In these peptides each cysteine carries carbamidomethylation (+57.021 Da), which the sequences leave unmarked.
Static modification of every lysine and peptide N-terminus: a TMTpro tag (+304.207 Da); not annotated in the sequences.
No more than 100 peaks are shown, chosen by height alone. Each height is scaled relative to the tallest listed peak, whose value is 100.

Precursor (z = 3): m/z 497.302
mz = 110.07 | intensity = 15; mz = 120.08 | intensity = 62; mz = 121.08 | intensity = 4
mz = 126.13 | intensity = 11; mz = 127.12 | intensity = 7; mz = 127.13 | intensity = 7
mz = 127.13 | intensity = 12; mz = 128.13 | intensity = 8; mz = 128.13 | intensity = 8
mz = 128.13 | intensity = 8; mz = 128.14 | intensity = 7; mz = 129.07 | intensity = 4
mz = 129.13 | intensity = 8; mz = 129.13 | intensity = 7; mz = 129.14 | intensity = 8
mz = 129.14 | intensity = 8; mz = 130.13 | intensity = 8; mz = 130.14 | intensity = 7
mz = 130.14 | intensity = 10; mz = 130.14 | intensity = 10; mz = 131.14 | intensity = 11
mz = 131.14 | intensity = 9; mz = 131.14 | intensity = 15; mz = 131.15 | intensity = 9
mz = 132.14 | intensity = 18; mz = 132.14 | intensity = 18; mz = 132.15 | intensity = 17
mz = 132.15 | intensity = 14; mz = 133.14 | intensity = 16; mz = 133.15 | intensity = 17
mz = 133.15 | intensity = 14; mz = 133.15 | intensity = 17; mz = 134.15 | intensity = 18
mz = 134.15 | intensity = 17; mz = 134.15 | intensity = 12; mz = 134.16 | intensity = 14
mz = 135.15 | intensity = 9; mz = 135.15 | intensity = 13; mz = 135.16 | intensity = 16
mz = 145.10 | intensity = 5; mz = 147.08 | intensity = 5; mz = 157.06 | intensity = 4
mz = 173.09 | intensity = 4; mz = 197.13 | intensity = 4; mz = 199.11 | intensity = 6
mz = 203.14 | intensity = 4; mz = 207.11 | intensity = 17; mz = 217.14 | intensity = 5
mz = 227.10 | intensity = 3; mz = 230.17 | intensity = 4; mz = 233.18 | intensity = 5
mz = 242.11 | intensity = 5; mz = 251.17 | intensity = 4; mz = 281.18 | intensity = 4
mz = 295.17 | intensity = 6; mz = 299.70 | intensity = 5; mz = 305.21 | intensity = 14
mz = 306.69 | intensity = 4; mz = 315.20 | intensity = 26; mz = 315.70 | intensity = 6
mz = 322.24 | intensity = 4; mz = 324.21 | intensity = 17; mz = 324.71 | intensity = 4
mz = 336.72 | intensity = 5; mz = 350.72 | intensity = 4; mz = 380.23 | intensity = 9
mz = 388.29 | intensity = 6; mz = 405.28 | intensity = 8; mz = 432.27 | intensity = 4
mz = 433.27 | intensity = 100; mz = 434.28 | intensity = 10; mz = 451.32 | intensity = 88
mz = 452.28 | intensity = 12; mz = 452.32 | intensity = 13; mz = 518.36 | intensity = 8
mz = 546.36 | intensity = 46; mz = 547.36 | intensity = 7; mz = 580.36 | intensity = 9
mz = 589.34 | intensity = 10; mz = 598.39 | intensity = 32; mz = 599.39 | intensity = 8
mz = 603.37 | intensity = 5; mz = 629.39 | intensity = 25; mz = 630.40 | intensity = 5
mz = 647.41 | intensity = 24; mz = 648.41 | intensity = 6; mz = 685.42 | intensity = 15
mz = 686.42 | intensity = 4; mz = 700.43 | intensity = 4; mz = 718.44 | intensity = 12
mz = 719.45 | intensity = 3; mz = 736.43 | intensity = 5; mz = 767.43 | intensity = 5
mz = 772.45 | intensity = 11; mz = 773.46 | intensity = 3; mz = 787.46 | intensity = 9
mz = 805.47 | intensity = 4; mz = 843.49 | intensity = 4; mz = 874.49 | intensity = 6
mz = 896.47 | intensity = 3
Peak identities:
mz,ion
120.08,F immonium
121.08,F immonium+i
126.13,reporter ion
127.12,reporter ion
127.13,reporter ion
127.13,reporter ion
128.13,reporter ion
128.13,reporter ion
128.13,reporter ion
128.14,reporter ion
129.13,reporter ion
129.13,reporter ion
129.14,reporter ion
129.14,reporter ion
130.13,reporter ion
130.14,reporter ion
130.14,reporter ion
130.14,reporter ion
131.14,reporter ion
131.14,reporter ion
131.14,reporter ion
131.15,reporter ion
132.14,reporter ion
132.14,reporter ion
132.15,reporter ion
132.15,reporter ion
133.14,reporter ion
133.15,reporter ion
133.15,reporter ion
133.15,reporter ion
134.15,reporter ion
134.15,reporter ion
134.15,reporter ion
134.16,reporter ion
135.15,reporter ion
135.15,reporter ion
135.16,reporter ion
145.10,TA-CO internal
173.09,TA internal
299.70,y2²⁺
305.21,whole tag
405.28,a1
433.27,b1
434.28,b1+i
451.32,y1
452.32,y1+i
518.36,a2
546.36,b2
547.36,b2+i
598.39,y2
599.39,y2+i
629.39,b3-H2O
630.40,b3-H2O+i
647.41,b3
648.41,b3+i
685.42,y3
686.42,y3+i
700.43,b4-H2O
718.44,b4
719.45,b4+i
772.45,y4
773.46,y4+i
787.46,b5-H2O
805.47,b5
843.49,y5
874.49,b6-H2O
Candidate: QITASSFK (99%)
Molecular formula: C55[13C]14H114N12[15N]4O19
Calculated monoisotopic mass: 1488.8797 Da
Intensity explained: 80%
Protein's organism: Homo sapiens
Observed mass: 1488.884 Da
Residues whose order the peaks leave open: none

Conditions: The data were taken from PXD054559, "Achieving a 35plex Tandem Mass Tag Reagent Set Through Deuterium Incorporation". Taxon: Homo sapiens. Sample details: material: cells. Digestion protease: trypsin. The technique used to fragment the peptides was HCD.